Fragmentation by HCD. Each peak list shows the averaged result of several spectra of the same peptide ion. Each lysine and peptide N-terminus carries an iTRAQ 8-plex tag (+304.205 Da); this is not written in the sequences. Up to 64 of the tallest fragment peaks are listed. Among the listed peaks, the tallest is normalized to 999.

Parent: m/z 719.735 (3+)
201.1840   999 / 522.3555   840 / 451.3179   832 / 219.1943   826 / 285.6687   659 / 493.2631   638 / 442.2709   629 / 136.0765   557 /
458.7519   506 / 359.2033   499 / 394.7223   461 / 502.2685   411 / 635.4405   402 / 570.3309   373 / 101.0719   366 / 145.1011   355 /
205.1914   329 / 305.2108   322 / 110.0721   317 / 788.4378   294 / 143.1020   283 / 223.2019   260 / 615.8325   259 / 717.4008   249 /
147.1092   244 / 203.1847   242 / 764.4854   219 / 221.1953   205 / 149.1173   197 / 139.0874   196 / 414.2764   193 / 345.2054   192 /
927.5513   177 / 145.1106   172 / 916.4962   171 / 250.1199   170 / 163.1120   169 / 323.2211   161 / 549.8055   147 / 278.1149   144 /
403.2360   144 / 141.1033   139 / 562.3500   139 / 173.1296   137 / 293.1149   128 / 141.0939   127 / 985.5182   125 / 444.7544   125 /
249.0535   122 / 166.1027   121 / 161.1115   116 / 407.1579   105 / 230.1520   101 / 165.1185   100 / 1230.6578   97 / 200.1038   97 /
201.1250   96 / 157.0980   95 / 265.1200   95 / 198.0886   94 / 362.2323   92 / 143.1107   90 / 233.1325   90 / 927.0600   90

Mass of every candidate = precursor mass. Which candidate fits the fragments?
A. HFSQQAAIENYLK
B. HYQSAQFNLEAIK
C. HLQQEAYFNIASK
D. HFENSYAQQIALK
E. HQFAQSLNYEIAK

HQFAQSLNYEIAK, choice E. How many b and y ions does each candidate match? 3 for A, 4 for B, 2 for C, 3 for D and 17 for E.

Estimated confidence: 0.99
Ions assigned: 451.3179 is y1; 522.3555 is y2; 635.4405 is y3; 764.4854 is y4; 927.5513 is y5; 442.2709 is b1; 570.3309 is b2; 285.6687 is b2²⁺; 717.4008 is b3; 359.2033 is b3²⁺; 788.4378 is b4; 394.7223 is b4²⁺; 916.4962 is b5; 458.7519 is b5²⁺; 502.2685 is b6²⁺; 1230.6578 is b8; 615.8325 is b8²⁺; 985.5182 is b6-H2O; 493.2631 is b6-H2O²⁺; 549.8055 is b7-H2O²⁺; 414.2764 is a1; 173.1296 is int. SL-CO; 200.1038 is int. AQ; 201.1250 is int. SL; 250.1199 is int. NY-CO; 265.1200 is int. YE-CO; 278.1149 is int. NY; 293.1149 is int. YE; 407.1579 is int. NYE; 101.0719 is Imm-Q; 110.0721 is Imm-H; 136.0765 is Imm-Y; 305.2108 is whole tag